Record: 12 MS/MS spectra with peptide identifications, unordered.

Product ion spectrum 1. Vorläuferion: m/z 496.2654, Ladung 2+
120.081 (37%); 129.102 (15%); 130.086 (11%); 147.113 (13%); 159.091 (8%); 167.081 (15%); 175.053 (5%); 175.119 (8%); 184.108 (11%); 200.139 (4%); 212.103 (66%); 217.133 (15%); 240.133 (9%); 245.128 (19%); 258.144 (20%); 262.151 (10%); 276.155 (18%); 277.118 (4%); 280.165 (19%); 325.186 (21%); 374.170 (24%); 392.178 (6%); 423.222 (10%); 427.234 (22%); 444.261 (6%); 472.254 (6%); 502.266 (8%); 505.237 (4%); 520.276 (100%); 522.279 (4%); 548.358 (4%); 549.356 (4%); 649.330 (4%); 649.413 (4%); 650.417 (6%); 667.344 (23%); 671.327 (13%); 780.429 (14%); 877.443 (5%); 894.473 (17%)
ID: PNLFPFEK (0.99)
Modified residues: none
Explained intensity: 76%
Bonds covered: 7 of 7
Taxon: Homo sapiens
Residues the ladder does not order: none
Peak annotations:
y4+	520.28
b2+	212.10
Imm-F	120.08
internal-PFE	374.17
y5+	667.34
b3+	325.19
y2-H2O+	258.14
internal-FP	245.13
y2+	276.16
y7+	894.47
internal-FP-CO	217.13
y1-H2O+	129.10
y6+	780.43
y1+	147.11
y1-NH3+	130.09
a2+	184.11
y3+	423.22
y4-H2O+	502.27
a4+	444.26
b4+	472.25
y7-NH3+	877.44
y5-H2O+	649.33
internal-FE	277.12

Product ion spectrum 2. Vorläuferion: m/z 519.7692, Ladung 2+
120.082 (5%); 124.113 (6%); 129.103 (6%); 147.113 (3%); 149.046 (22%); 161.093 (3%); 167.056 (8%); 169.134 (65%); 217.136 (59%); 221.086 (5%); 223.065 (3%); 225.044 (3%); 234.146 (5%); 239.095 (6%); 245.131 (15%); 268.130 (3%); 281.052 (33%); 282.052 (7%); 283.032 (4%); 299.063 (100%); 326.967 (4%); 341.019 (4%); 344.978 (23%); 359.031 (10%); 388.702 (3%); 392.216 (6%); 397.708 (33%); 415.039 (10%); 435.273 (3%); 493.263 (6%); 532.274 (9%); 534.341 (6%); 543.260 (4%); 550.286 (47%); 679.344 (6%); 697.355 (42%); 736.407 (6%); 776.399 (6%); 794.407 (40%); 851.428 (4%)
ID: LMPFGTGTSK (0.99)
Modified residues: none
Explained intensity: 46%
Bonds covered: 7 of 9
Taxon: Homo sapiens
Residues the ladder does not order: L1-M2, G7-T8
Peak annotations:
a2+	217.14
y6+	550.29
y7+	697.36
y8+	794.41
y8++	397.71
b2+	245.13
y6-H2O+	532.27
y1-H2O+	129.10
y8-H2O+	776.40
y4+	392.22
y5+	493.26
y7-H2O+	679.34
Imm-F	120.08
y2+	234.15
y1+	147.11
y8-H2O++	388.70

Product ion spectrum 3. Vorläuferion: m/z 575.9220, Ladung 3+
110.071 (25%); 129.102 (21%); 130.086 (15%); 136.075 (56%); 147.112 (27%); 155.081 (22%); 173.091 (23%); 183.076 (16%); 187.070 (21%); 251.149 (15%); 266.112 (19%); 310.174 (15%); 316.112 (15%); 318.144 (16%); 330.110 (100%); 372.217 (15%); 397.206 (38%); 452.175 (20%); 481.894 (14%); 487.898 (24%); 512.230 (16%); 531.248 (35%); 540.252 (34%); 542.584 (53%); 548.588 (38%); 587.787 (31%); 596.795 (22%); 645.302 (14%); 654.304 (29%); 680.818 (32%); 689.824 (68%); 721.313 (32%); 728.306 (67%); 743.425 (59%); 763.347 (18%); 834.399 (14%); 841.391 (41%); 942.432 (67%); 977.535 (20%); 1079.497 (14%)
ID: EAM[Oxidation]ADLHTLSEDSYK (0.99)
Modified residues: oxidation on M3
Explained intensity: 70%
Bonds covered: 12 of 14
Taxon: Homo sapiens
Residues the ladder does not order: E1-A2, S10-E11
Peak annotations:
b3-H2O+	330.11
y12++	689.82
y6+	728.31
y8+	942.43
Imm-Y	136.08
y7+	841.39
y3+	397.21
y9-H2O++	531.25
y9++	540.25
y12-H2O++	680.82
y10-H2O++	587.79
y11++	654.30
y1+	147.11
Imm-H	110.07
a2+	173.09
y10++	596.80
internal-AD	187.07
y1-H2O+	129.10
y13++	763.35
y4+	512.23
b2-H2O+	183.08
internal-LH	251.15
y1-NH3+	130.09
y2+	310.17
y11-H2O++	645.30
y9+	1079.50

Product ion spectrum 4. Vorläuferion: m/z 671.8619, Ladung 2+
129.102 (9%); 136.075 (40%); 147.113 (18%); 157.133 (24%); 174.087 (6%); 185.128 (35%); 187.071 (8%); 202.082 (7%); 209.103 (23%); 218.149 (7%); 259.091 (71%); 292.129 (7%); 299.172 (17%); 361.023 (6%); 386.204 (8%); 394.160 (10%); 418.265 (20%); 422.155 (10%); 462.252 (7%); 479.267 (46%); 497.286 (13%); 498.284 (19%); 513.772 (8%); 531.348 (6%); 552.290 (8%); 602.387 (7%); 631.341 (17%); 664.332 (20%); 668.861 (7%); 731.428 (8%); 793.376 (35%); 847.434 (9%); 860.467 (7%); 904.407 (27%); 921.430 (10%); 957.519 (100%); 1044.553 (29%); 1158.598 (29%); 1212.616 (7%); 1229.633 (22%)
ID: IANSPEEAISLAK (0.99)
Modified residues: none
Explained intensity: 64%
Bonds covered: 11 of 12
Taxon: Homo sapiens
Residues the ladder does not order: S10-L11
Peak annotations:
y9+	957.52
internal-EE	259.09
y9++	479.27
b2+	185.13
y10+	1044.55
y11+	1158.60
a2+	157.13
y12+	1229.63
y4+	418.27
y1+	147.11
b3+	299.17
y1-H2O+	129.10
y10-H2O++	513.77
b4+	386.20
y7+	731.43
internal-NS	202.08
y6+	602.39
y2+	218.15
y12-NH3+	1212.62
y8+	860.47
y5+	531.35
internal-NS-CO	174.09

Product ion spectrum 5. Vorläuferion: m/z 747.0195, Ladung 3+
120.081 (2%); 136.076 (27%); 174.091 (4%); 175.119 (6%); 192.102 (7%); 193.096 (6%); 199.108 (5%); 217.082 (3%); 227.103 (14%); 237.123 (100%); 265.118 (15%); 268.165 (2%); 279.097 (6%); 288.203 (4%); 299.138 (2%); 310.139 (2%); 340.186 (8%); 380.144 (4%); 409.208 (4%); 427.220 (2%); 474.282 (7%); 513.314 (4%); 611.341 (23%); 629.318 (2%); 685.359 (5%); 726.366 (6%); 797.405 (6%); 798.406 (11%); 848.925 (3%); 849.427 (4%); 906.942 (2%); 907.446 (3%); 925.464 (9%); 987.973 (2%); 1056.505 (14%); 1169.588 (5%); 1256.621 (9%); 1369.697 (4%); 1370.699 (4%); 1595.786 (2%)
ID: TYYDTPELSLMQADHWLR (0.99)
Modified residues: none
Explained intensity: 89%
Bonds covered: 14 of 17
Taxon: Homo sapiens
Residues the ladder does not order: T1-Y2, Y3-D4, P6-E7
Peak annotations:
a2+	237.12
Imm-Y	136.08
y4+	611.34
b2+	265.12
internal-PE	227.10
y8+	1056.51
y13++	798.41
y10+	1256.62
y7+	925.46
internal-PEL	340.19
y3+	474.28
y1+	175.12
y6+	797.41
y5+	726.37
internal-YD	279.10
internal-TP	199.11
y9+	1169.59
y11++	685.36
internal-YDT	380.14
y14++ isotope	849.43
y11+ isotope	1370.70
y2+	288.20
y11+	1369.70
internal-DT	217.08
y7-H2O+	907.45
y14++	848.93
y16++	987.97
y13+	1595.79
internal-PELS	427.22

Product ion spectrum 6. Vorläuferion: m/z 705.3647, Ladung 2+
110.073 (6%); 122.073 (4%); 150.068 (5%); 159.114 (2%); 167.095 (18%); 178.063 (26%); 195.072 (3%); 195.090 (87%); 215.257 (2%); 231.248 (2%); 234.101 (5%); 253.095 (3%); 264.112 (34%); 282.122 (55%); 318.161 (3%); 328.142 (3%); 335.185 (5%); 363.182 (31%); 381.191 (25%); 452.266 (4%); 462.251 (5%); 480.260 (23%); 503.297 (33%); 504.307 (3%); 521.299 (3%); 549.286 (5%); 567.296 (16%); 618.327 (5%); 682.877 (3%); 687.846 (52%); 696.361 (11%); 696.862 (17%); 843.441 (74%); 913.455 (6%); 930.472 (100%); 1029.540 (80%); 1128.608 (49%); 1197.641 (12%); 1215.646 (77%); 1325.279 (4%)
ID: GHSVVSPQDTVQR (0.99)
Modified residues: none
Explained intensity: 85%
Bonds covered: 7 of 12
Taxon: Homo sapiens
Residues the ladder does not order: G1-H2, P7-Q8, T10-R13
Peak annotations:
y8+	930.47
b2+	195.09
y9+	1029.54
y11+	1215.65
y7+	843.44
b3+	282.12
y10+	1128.61
b3-H2O+	264.11
y4+	503.30
b4-H2O+	363.18
b4+	381.19
b5+	480.26
a2+	167.10
precursor-H2O++ isotope	696.86
b6+	567.30
y11-H2O+	1197.64
precursor-H2O++	696.36
Imm-H	110.07
b6-H2O+	549.29
y5+	618.33
b5-H2O+	462.25
a5+	452.27

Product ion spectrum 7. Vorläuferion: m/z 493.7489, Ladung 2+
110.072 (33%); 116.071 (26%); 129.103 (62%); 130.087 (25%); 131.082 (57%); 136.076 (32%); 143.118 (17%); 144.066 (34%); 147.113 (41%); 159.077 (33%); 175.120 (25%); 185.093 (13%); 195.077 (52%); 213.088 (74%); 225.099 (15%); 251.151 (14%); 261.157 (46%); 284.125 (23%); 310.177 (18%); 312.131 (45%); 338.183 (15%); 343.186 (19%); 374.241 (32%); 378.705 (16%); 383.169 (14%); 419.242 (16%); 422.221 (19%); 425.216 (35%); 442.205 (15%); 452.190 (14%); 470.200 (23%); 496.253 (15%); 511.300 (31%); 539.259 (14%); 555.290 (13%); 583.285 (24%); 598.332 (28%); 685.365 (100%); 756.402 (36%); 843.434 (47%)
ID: [Acetyl]-TSASSHLNK (0.99)
Modified residues: acetylation on the N-terminus
Explained intensity: 76%
Bonds covered: 8 of 8
Taxon: Homo sapiens
Residues the ladder does not order: none
Peak annotations:
y6+	685.37
b2-H2O+	213.09
y1-H2O+	129.10
internal-SA-CO	131.08
y8+	843.43
y2+	261.16
internal-SSH	312.13
y1+	147.11
y7+	756.40
internal-SSHL	425.22
b1+	144.07
Imm-H	110.07
internal-SA	159.08
y3+	374.24
y4+	511.30
y5+	598.33
a1+	116.07
y1-NH3+	130.09
b3-H2O+	284.13
y8++	422.22
y6++	343.19
y7++	378.71
internal-SHL	338.18
internal-SH	225.10
internal-ASSH	383.17
internal-HL	251.15

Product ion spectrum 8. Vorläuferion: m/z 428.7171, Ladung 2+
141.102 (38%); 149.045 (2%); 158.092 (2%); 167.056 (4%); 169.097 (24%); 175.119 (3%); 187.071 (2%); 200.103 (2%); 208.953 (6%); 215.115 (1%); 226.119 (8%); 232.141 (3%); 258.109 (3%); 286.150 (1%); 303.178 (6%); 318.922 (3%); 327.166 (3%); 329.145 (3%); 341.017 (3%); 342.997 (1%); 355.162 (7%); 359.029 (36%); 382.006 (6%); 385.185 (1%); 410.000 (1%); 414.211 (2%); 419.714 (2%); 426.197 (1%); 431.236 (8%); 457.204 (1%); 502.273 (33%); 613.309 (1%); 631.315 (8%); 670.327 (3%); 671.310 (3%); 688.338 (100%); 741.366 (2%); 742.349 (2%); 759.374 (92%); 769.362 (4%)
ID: PAGEAQAGR (0.99)
Modified residues: none
Explained intensity: 84%
Bonds covered: 8 of 8
Taxon: Homo sapiens
Residues the ladder does not order: none
Peak annotations:
y7+	688.34
y8+	759.37
a2+	141.10
y5+	502.27
b2+	169.10
y6+	631.32
y4+	431.24
b3+	226.12
b4+	355.16
y3+	303.18
y1+	175.12
internal-AGE	258.11
a4+	327.17
y2+	232.14
y7-NH3+	671.31
internal-EAQ	329.15
y7-H2O+	670.33
internal-AQ	200.10
y8-H2O+	741.37
y8-NH3+	742.35
y4-NH3+	414.21
y1-NH3+	158.09
internal-GE	187.07
precursor-H2O++	419.71
y6-H2O+	613.31
y2-NH3+	215.12
y3-NH3+	286.15
b5+	426.20

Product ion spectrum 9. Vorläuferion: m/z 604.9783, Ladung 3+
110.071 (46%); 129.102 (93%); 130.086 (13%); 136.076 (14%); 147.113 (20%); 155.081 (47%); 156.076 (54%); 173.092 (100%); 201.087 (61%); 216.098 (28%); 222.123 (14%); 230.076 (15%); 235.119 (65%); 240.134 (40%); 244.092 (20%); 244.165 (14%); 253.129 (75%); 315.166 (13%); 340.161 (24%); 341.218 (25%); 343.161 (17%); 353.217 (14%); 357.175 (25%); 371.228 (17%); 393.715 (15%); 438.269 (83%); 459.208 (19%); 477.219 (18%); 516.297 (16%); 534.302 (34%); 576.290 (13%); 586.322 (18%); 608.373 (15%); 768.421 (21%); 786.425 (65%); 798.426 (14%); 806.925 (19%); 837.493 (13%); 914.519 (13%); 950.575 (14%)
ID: AENDLNELKPLVHSPH (0.99)
Modified residues: none
Explained intensity: 60%
Bonds covered: 8 of 15
Taxon: Homo sapiens
Residues the ladder does not order: A1-E2, N3-L8, P10-L11
Peak annotations:
a2+	173.09
y2+	253.13
y7+	786.43
y2-H2O+	235.12
b2+	201.09
y1+	156.08
Imm-H	110.07
internal-PLVHS	534.30
internal-EN-CO	216.10
internal-LNE	357.18
y3+	340.16
y7-H2O+	768.42
internal-EN	244.09
y14++	806.93
y4-H2O+	459.21
y4+	477.22
internal-NDL	343.16
internal-ND	230.08
y7++	393.72
y8+	914.52
y5+	576.29
Apparently also in the isolation window: EKIDIGLPPPK, 2+, precursor 603.86. Ions: y1+ 147.11, y2+ 244.17, y3+ 341.22, b3+ 371.23, y4+ 438.27, y6+ 608.37

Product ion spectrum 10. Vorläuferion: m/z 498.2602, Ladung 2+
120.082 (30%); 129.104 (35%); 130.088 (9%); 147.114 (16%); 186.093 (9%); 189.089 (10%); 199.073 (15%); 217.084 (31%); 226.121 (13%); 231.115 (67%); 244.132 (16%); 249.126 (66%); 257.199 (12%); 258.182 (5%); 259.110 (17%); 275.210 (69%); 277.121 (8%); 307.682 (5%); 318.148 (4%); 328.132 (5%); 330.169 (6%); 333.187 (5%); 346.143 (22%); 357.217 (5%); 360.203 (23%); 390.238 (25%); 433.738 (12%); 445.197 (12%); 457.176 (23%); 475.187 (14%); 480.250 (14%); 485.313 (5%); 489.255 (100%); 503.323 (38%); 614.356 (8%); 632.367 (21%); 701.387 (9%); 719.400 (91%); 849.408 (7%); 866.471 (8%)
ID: EFSELDKK (0.99)
Modified residues: none
Explained intensity: 84%
Bonds covered: 7 of 7
Taxon: Homo sapiens
Residues the ladder does not order: none
Peak annotations:
precursor-H2O++	489.26
y6+	719.40
y2+	275.21
a2+	249.13
y4+	503.32
y1-H2O+	129.10
internal-SE	217.08
Imm-F	120.08
y3+	390.24
y6++	360.20
b3-H2O+	346.14
y5+	632.37
b2-H2O+	259.11
internal-DK	244.13
y1+	147.11
internal-SE-H2O	199.07
b4-H2O+	475.19
y2-H2O+	257.20
internal-SELD	445.20
y7++	433.74
internal-SE-CO	189.09
y1-NH3+	130.09
y6-H2O+	701.39
y5-H2O+	614.36
b2+	277.12
y7+	866.47
b7+	849.41
internal-SEL	330.17
internal-LDK	357.22
y5-H2O++	307.68
y4-H2O+	485.31
y2-NH3+	258.18

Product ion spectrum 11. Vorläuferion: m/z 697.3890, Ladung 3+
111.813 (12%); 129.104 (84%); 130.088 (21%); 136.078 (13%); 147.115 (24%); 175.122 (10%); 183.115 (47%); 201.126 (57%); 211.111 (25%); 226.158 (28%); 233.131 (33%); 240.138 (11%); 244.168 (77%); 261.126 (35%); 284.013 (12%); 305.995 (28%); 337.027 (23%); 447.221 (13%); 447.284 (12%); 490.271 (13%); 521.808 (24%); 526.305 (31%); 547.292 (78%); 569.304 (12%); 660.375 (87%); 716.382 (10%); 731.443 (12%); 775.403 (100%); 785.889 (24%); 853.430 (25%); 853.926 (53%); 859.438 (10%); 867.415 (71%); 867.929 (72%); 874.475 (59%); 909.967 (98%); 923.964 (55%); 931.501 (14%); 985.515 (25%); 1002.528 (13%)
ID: VEKKTKPYIQVDIGGGQTK via the M+1 peak (0.85)
Modified residues: none
Explained intensity: 41%
Bonds covered: 7 of 18
Taxon: Homo sapiens
Residues the ladder does not order: V1-I9, G15-T18
Peak annotations:
y8+	775.40
y7+	660.38
y1-H2O+	129.10
y6+	547.29
y9+	874.48
a2+	201.13
y10-NH3+	985.52
b2-H2O+	211.11
y1+	147.12
y1-NH3+	130.09
y10+	1002.53
Imm-Y	136.08
y5+	490.27

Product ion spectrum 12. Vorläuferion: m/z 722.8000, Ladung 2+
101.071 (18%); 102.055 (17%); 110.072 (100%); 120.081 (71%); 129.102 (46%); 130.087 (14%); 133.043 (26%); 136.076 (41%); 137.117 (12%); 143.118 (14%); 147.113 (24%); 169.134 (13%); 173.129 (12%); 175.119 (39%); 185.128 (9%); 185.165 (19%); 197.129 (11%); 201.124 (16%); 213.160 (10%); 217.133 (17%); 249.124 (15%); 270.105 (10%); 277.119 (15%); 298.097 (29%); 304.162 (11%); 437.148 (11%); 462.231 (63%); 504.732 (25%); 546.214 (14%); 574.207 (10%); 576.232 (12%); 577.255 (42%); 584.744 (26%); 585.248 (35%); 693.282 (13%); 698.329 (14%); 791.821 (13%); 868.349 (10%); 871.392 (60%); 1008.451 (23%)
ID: FEC[Carbamidomethyl]HFFN[Deamidated]GTER (0.99)
Modified residues: carbamidomethylation on C3 and deamidation on N7
Explained intensity: 67%
Bonds covered: 7 of 10
Residues the ladder does not order: F1-E2, G8-T9
Peak annotations:
Imm-H	110.07
Imm-F	120.08
y4+	462.23
y7+	871.39
y5+	577.26
y1+	175.12
y9++ isotope	585.25
internal-C[Carbamidomethyl]H	298.10
y9++	584.74
Imm-C(cam)	133.04
y8++	504.73
y8+	1008.45
Imm-E	102.06
a2+	249.12
b2+	277.12
a4+	546.21
y9-NH3++	576.23
y2+	304.16
b3+	437.15
b6+	868.35
b4+	574.21

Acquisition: Source species: Homo sapiens. Note that fragmentation was by HCD.